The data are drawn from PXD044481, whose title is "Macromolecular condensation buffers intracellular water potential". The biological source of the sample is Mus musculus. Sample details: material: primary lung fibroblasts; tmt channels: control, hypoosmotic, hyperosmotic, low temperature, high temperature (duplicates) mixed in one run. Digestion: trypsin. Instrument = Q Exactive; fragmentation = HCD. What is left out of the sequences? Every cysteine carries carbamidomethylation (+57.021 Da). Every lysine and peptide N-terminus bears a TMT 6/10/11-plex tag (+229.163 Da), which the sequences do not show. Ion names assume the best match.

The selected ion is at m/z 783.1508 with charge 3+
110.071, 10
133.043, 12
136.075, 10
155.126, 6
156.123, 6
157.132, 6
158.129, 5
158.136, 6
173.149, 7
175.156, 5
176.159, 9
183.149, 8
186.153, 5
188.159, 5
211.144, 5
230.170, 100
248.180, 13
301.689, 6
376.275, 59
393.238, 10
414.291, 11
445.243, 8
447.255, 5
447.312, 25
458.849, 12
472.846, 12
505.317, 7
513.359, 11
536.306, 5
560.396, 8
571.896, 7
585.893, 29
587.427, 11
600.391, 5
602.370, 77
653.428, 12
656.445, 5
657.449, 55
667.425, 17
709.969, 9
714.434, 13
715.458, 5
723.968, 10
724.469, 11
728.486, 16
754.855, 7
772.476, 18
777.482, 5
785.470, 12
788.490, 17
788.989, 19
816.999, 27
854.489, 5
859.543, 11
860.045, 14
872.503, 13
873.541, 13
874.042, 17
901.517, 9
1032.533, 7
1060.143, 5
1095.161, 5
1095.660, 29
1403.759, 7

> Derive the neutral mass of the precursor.
The calculation (m/z − 1.00728) × 3 returns 2346.431 Da.

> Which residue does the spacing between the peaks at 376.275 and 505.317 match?
Here the gap is 129.042, a match for glutamate (E) with its residue mass of 129.043.

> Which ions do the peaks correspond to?
  376.28 y_1 +K
  505.32 y_2 +E
  602.37 y_3 +P
  301.69 y_3(2+)
  715.46 y_4 +L
  772.48 y_5 +G
  901.52 y_6 +E
  1403.76 y_10
  587.43 b_1 +K
  472.85 b_2(2+) +K
  585.89 b_4(2+) +PE
  667.43 b_5(2+) +Y
  723.97 b_6(2+) +L
  788.49 b_7(2+) +E
  817.00 b_8(2+) +G
  873.54 b_9(2+) +L
  872.50 y_11-NH3(2+)
  777.48 parent-NH3(3+)
  136.08 imm(Y)
  230.17 tag ion
  724.47 b_6(2+)+i
  788.99 b_7(2+)+i
  874.04 b_9(2+)+i

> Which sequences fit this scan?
{"KKPEYLEGLPEK": 0.99}

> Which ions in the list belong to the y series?
y1, y2, y3, y4, y5, y6 and y10.